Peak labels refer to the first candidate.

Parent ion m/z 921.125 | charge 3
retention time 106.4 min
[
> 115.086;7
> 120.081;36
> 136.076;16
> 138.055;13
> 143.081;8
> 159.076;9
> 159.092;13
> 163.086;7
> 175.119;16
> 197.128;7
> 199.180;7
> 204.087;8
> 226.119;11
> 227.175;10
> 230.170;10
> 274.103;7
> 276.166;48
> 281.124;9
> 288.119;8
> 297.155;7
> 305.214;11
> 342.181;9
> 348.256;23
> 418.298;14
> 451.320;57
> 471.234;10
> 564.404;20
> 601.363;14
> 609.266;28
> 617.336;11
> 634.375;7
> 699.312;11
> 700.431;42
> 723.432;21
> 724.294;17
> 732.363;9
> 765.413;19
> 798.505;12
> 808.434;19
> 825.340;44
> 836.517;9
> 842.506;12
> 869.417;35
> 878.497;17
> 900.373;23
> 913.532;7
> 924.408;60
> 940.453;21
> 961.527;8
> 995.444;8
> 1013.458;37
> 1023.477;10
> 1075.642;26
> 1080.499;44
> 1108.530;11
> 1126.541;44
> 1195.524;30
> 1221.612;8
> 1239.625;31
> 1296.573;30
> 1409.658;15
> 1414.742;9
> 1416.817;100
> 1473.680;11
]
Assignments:
- 175.119: y1+ +R
- 276.166: y2+ +T
- 609.266: y5+ +MSD
- 724.294: y6+ +D
- 825.340: y7+ +T
- 924.408: y8+ +V
- 1023.477: y9+ +V
- 1080.499: y10+ +G
- 1195.524: y11+ +D
- 1296.573: y12+ +T
- 1409.658: y13+ +L
- 159.076: b2+ +TG
- 288.119: b3+ +E
- 900.373: b8+
- 1013.458: b9+ +I
- 1126.541: b10+ +L
- 1239.625: b11+ +L
- 995.444: b9-H2O+
- 1108.530: b10-H2O+
- 1221.612: b11-H2O+
- 199.180: int IL-CO
- 227.175: int IL
- 274.103: int TDG
- 136.076: Imm-Y
Best hit: TGEASQYYILLILTDGVVTDMSDTR, 0.99
Modifications: none
Theoretical neutral mass: 2760.3528 Da
Explained intensity: 44%
Backbone bonds with an ion: 17 of 24
Taxon: Rattus norvegicus
Order not shown by the fragments: T1-G2, A4-Y8, M21-D23

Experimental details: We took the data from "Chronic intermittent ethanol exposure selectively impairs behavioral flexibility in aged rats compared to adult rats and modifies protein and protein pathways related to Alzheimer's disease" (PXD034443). The sample derives from Rattus norvegicus. Experimental condition: material: hippocampus; time: young adult (8 weeks old at start); tmt mix: ethanol gavage and water gavage rats; fraction: 23. Enzymatic digestion was performed using trypsin. The instrument in this experiment was Q Exactive HF.